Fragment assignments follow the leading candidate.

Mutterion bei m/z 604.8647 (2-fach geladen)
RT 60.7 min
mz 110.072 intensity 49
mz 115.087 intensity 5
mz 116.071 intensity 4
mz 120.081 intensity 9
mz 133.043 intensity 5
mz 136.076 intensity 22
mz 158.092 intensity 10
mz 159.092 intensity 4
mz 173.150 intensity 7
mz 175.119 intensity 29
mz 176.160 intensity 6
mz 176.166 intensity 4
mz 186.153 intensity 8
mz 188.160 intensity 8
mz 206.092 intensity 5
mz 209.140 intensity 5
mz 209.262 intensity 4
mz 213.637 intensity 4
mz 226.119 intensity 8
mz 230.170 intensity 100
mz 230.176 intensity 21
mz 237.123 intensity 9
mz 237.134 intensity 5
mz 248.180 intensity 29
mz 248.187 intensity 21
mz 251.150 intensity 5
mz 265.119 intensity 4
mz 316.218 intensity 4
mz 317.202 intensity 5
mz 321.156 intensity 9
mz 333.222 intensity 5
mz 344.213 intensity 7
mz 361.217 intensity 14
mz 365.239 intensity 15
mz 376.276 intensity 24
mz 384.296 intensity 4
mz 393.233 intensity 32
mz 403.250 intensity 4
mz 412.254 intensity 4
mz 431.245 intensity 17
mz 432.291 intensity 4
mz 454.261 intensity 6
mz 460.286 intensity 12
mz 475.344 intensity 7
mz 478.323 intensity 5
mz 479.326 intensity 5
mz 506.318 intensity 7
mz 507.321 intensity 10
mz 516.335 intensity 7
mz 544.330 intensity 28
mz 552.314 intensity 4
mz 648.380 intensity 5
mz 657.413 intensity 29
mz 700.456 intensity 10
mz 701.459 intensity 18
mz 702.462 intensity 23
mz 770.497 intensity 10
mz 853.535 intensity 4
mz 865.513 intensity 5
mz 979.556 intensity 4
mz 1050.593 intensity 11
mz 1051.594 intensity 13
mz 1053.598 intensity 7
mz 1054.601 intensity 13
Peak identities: 136.076 Y immonium | 158.092 y1-NH3 | 175.119 y1 | 230.170 whole tag | 316.218 a1 | 321.156 y2-NH3 | 344.213 b1 | 403.250 a2 | 431.245 b2 | 516.335 a3 | 544.330 b3 | 552.314 y4 | 657.413 b4 | 770.497 b5 | 853.535 b6-H2O | 865.513 y7
Proposed peptide: [TMT6plex]-NSIILTYR
Probability correct: 99%
Other possibilities: none found
Elemental formula: C52[13C]4H94N13[15N]O15 | Monoisotopic mass: 1207.7128 Da | Precursor error: +1.7 ppm | Matched intensity: 37% | Bond coverage: 6 of 7 | From protein: Cleavage and polyadenylation specificity factor subunit 2 (CPSF2, Q9P2I0) | Position in protein: 351-358 | Taxon: Homo sapiens | Measured neutral mass: 1207.715 Da | Residues whose order the peaks leave open: T6-Y7

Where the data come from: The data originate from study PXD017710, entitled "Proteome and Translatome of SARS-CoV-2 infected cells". Sample origin: Homo sapiens. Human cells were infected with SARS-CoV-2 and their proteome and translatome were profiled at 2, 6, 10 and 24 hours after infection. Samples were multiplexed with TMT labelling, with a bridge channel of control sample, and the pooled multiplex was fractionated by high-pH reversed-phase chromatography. Experimental condition: run type: fraction series; material: cells; fraction: 6. The proteins had been digested by trypsin. Instrument: Q Exactive HF (fragmentation by HCD).